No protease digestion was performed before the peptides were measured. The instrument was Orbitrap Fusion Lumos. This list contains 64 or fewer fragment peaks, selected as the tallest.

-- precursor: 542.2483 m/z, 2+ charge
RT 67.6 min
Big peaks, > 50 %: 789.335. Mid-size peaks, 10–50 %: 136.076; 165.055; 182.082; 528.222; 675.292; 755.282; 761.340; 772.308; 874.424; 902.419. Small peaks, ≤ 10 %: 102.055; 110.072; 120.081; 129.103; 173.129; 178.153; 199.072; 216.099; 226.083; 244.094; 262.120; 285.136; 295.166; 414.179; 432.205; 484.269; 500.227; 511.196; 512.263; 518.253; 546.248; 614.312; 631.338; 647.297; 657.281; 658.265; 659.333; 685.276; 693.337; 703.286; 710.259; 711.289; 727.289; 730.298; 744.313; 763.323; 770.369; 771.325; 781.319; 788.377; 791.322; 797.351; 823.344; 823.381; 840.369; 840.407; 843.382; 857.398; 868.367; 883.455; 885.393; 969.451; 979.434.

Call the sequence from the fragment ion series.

A neutral mass of 1082.482 Da follows from the precursor at m/z 542.2483 with charge 2+.

Reading the y ions from the C-terminus, with water plus a proton (19.018) as the start:
y1 182.082: +163.064 = Y
y2 295.166: +113.084 = L/I
y? 693.337: +398.171 = a stretch that the mass alone does not identify
y? 840.407: +147.070 = F
y? 969.451: +129.044 = E
What remains between the final y ion and the whole peptide (MH+)? 114.04 = N

We read the b series from the N-terminus, starting from a proton (1.007):
b2 244.094: +243.087 = a mass that would fit D + Q, or E + N, or G + W
b4 528.222: +284.128 = a mass that would fit F + H
b5 675.292: +147.070 = F
b6 789.335: +114.043 = N
b7 902.419: +113.084 = L/I
Last b ion to whole peptide (MH+, less water): 163.06 = Y

From b 528.222, y 693.337 and the neutral mass: 137.06 = H

The matching sequence is NEFHFNIY, which has a calculated mass of 1082.482 Da. The steps do not tell L from I, so the letters chosen there are not shown by the ladders.

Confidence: near certain, 99%
Fragment ions:
789.34 → b6
182.08 → y1
902.42 → b7
136.08 → Imm-Y
874.42 → a7
675.29 → b5
772.31 → b6-NH3
761.34 → a6
528.22 → b4
885.39 → b7-NH3
546.25 → internal FHFN
285.14 → internal FH
216.10 → a2
244.09 → b2
295.17 → y2
647.30 → a5
840.41 → y6
120.08 → Imm-F
110.07 → Imm-H
500.23 → a4
432.21 → internal FHF
823.38 → y6-NH3
658.27 → b5-NH3
512.26 → internal HFNI
226.08 → b2-H2O
657.28 → b5-H2O
511.20 → b4-NH3
262.12 → internal FN
969.45 → y7
771.33 → b6-H2O
102.06 → Imm-E
414.18 → internal EFH
693.34 → y5